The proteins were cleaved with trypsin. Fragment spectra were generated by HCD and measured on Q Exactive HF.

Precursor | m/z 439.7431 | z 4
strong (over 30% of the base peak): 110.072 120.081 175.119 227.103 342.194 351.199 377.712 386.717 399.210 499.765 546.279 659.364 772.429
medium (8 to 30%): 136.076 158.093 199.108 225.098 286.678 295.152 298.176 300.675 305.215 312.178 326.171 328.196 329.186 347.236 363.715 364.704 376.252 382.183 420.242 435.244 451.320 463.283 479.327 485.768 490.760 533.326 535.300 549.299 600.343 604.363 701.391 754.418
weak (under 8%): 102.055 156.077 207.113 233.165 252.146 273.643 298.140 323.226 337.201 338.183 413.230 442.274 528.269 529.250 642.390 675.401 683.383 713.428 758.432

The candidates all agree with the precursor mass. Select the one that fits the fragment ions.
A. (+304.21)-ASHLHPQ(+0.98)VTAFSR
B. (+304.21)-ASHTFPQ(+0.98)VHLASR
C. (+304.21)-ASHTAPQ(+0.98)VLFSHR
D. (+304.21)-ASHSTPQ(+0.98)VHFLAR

C

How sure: 98%
Annotation: y1 175.119, y2 312.178, y3 399.210, y4 546.279, y4^2 273.643, y5 659.364, y6 758.432, b1 376.252, b2 463.283, b3 600.343, b3^2 300.675, b4 701.391, b4^2 351.199, b5 772.429, b5^2 386.717, b6^2 435.244, b7^2 499.765, b8^2 549.299, y1-17 158.093, y2-17 295.152, y3-17 382.183, y4-18 528.269, y4-17 529.250, b4-18 683.383, b4-18^2 342.194, b5-18 754.418, b5-18^2 377.712, b7-18^2 490.760, int(PQ(+0.98)-28) 199.108, int(SH) 225.098, int(PQ(+0.98)) 227.103, int(APQ(+0.98)) 298.140, int(PQ(+0.98)V) 326.171, imm. H 110.072, imm. F 120.081, tag ion 305.215